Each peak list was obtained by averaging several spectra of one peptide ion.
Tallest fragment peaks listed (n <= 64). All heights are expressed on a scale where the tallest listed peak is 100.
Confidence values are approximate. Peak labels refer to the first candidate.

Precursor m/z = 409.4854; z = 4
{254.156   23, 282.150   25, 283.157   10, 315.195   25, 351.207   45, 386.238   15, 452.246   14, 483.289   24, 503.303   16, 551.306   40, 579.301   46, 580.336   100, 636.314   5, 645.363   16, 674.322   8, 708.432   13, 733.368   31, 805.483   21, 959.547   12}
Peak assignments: {"315.195": "y3 +PAK", "386.238": "y4 +A", "483.289": "y5 +P", "580.336": "y6 +P", "708.432": "y7 +K", "805.483": "y8 +P", "959.547": "y10 +GP", "254.156": "b2 +PR", "351.207": "b3 +P", "579.301": "b5 +PM", "733.368": "b7 +PG", "282.150": "y6-NH3^2+", "551.306": "a5"}
Potential peptides: {"PRPPMPGPPKPPAPAK": 0.99}
Theoretical neutral mass: 1633.9127 Da
Matched intensity: 86%

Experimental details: The sample is from Zea mays. Fragmentation type: CID.